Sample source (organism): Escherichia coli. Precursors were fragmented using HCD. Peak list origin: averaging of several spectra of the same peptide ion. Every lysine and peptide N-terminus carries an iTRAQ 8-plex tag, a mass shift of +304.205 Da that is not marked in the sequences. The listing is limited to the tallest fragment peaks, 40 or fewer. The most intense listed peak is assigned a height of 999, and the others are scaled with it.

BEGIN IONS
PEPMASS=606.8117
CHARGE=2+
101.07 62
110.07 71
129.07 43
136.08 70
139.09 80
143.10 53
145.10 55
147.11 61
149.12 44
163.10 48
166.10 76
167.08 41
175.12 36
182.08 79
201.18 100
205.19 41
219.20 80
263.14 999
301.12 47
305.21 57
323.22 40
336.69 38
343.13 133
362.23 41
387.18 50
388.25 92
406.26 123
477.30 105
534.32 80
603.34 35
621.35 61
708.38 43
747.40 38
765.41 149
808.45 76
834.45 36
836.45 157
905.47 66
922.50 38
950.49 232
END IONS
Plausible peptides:
- TAGSSGANPF	0.99
Mods: only the fixed ones | Molecular formula: C45[13C]7H81N14[15N]O18 | Theoretical neutral mass: 1211.6089 Da | Explained intensity: 61% | Backbone bonds with an ion: 8 of 9 | From protein: Citrate synthase (gltA, P0ABH7) | Location: 241-250 | Species: Escherichia coli
Fragment annotation: internal AG-CO (101.07), internal AG (129.07), y(2)+ (263.14), tag ion (305.21), b(1)+ (406.26), b(2)+ (477.30), b(3)+ (534.32), b(4)-H2O+ (603.34), b(4)+ (621.35), b(5)+ (708.38), b(6)-H2O+ (747.40), b(6)+ (765.41), a(7)+ (808.45), b(7)+ (836.45), a(8)+ (922.50), b(8)+ (950.49)